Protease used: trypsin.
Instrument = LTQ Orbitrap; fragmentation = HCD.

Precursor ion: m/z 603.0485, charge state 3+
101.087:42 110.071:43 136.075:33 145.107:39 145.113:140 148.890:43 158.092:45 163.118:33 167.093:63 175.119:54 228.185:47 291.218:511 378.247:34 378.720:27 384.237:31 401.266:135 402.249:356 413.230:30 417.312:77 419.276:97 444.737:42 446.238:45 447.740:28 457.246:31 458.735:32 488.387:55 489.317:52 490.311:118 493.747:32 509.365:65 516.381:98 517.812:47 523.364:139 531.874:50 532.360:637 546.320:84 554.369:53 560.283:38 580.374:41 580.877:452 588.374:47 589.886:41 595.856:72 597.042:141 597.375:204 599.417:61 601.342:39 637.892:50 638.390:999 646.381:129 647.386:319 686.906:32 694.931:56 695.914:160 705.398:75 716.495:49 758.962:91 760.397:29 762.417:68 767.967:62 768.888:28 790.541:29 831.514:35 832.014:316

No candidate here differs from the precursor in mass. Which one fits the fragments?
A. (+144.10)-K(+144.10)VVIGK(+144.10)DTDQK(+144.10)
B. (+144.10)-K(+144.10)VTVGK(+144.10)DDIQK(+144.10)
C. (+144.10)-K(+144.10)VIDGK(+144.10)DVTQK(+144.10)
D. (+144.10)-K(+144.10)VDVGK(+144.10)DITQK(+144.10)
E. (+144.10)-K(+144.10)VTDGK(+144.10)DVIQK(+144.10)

B = (+144.10)-K(+144.10)VTVGK(+144.10)DDIQK(+144.10). For the b and y ions, the match counts are 8 for A, 18 for B, 8 for C, 8 for D and 11 for E.

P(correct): 90%
Marked peaks: y1+ +K(+144.10) at 291.22, y2+ +Q at 419.28, y3+ +I at 532.36, y4+ +D at 647.39, y5+ +D at 762.42, y6++ +K(+144.10) at 517.81, y7++ +G at 546.32, y8++ +V at 595.86, y9++ +T at 646.38, y10++ +V at 695.91, b1+ +(+144.10)-K(+144.10) at 417.31, b2+ +V at 516.38, b4+ +TV at 716.50, b6++ +GK(+144.10) at 523.36, b7++ +D at 580.88, b8++ +D at 638.39, b9++ +I at 694.93, b10++ +Q at 758.96, y2-H2O+ at 401.27, y2-NH3+ at 402.25, y10-H2O++ at 686.91, b3-H2O+ at 599.42, a2+ at 488.39, precursor-H2O+++ at 597.04, precursor-NH3+++ at 597.38, int(GK(+144.10)DD) at 560.28